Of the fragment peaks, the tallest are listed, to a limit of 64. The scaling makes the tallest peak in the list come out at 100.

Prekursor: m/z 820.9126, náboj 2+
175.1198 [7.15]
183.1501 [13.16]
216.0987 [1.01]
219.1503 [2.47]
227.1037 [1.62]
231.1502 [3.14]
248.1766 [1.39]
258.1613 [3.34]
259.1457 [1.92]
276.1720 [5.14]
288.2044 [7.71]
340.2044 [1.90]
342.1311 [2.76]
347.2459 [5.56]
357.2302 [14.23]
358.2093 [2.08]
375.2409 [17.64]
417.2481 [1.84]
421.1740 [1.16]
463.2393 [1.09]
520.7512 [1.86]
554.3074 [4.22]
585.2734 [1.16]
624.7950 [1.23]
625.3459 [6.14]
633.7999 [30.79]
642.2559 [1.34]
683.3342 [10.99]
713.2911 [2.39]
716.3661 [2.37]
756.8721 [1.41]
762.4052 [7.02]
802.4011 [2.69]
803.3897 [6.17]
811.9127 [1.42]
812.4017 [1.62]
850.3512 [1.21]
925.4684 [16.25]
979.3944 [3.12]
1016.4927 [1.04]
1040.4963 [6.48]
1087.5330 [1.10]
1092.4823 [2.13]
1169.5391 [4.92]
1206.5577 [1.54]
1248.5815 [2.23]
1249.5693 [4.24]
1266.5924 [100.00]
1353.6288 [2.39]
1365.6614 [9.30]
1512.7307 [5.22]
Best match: KFVPEDYHAHEIR (prob. 99%)
Modifications: none
Elemental formula: C75H109N21O21
Monoisotopic mass: 1639.8107 Da
Precursor error: -0.0 ppm
Matched intensity: 88%
Measured neutral mass: 1639.811 Da
Residues whose order the peaks leave open: none
What each peak is: 175.1198 is y_1 | 288.2044 is y_2 | 417.2481 is y_3 | 554.3074 is y_4 | 625.3459 is y_5 | 762.4052 is y_6 | 925.4684 is y_7 | 463.2393 is y_7^2+ | 1040.4963 is y_8 | 520.7512 is y_8^2+ | 1169.5391 is y_9 | 585.2734 is y_9^2+ | 1266.5924 is y_10 | 633.7999 is y_10^2+ | 1365.6614 is y_11 | 683.3342 is y_11^2+ | 1512.7307 is y_12 | 756.8721 is y_12^2+ | 276.1720 is b_2 | 375.2409 is b_3 | 716.3661 is b_6 | 1016.4927 is b_8 | 1087.5330 is b_9 | 1353.6288 is b_11 | 1248.5815 is y_10-H2O | 1249.5693 is y_10-NH3 | 624.7950 is y_10-H2O^2+ | 258.1613 is b_2-H2O | 259.1457 is b_2-NH3 | 357.2302 is b_3-H2O | 248.1766 is a_2 | 347.2459 is a_3 | 811.9127 is precursor-H2O^2+ | 812.4017 is precursor-NH3^2+ | 227.1037 is internal PE | 342.1311 is internal PED | 642.2559 is internal PEDYH | 713.2911 is internal PEDYHA

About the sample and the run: The peptides come from proteins digested with trypsin. MS instrument: Orbitrap Fusion | fragmentation: HCD.